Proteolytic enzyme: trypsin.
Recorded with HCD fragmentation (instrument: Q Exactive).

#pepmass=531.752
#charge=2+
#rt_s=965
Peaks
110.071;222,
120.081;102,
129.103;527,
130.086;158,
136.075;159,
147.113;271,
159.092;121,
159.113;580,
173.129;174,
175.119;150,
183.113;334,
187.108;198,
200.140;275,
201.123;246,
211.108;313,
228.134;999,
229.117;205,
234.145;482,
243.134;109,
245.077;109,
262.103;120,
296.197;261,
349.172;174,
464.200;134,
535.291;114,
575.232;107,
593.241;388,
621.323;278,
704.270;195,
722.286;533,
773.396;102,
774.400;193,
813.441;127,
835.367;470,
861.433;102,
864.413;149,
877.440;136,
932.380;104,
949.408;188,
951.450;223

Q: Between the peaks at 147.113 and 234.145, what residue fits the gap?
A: Subtraction gives 87.032, which matches the residue mass of serine (S) (87.032).

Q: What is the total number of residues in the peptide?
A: 9 residues long.

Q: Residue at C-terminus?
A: Lysine, symbol K.

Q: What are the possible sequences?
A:
- LNIEEDDSK [0.99]

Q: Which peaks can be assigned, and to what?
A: 228.13: b2, 722.29: y6, 129.10: y1-H2O, 234.15: y2, 835.37: y7, 593.24: y5, 211.11: b2-NH3, 200.14: a2, 147.11: y1, 704.27: y6-H2O, 949.41: y8, 349.17: y3, 130.09: y1-NH3, 464.20: y4, 245.08: internal-ED, 243.13: internal-IE, 575.23: y5-H2O, 932.38: y8-NH3

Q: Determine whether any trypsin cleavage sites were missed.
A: No.